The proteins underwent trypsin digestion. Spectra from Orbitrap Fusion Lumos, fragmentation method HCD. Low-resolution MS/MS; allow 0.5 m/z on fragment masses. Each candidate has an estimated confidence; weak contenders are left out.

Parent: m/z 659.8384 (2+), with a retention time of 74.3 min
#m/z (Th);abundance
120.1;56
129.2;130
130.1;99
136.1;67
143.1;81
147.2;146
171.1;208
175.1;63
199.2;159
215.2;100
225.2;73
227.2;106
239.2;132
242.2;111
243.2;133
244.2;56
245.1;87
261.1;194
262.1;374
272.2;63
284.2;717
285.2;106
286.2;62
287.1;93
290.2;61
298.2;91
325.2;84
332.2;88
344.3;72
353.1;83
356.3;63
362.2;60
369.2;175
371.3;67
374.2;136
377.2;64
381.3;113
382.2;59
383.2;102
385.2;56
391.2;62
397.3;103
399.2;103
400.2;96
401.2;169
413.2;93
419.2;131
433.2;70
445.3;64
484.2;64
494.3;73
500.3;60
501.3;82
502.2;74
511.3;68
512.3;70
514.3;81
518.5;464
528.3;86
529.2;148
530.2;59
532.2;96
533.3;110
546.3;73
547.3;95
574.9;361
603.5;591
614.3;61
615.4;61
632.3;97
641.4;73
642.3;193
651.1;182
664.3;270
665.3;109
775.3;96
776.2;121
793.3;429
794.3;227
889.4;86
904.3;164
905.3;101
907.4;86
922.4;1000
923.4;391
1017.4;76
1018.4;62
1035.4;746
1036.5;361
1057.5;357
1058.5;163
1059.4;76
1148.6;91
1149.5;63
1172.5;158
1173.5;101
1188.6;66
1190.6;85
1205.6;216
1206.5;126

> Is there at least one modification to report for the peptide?
No, none to report.

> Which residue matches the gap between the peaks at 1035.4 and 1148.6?
That is a gap of 113.2, so it matches leucine or isoleucine (L/I) (residue mass 113.1).

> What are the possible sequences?
LGLLEEMRDDK - confident

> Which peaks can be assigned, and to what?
{"147.2": "y1", "262.1": "y2", "377.2": "y3", "533.3": "y4", "664.3": "y5", "793.3": "y6", "922.4": "y7", "1035.4": "y8", "518.5": "y8^2", "1148.6": "y9", "574.9": "y9^2", "1205.6": "y10", "603.5": "y10^2", "171.1": "b2", "284.2": "b3", "397.3": "b4", "1057.5": "b9", "1172.5": "b10", "129.2": "y1-H2O", "245.1": "y2-NH3", "775.3": "y6-H2O", "1017.4": "y8-H2O", "1188.6": "y10-NH3", "143.1": "a2", "369.2": "a4", "651.1": "p-H2O^2", "665.3": "y5 13C", "794.3": "y6 13C", "923.4": "y7 13C", "1036.5": "y8 13C", "1058.5": "b9 13C", "1149.5": "y9 13C", "1173.5": "b10 13C", "1206.5": "y10 13C"}

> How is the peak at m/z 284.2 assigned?
What appears at m/z 284.2 is b3, namely the first 3 residues (LGL), charge 1+.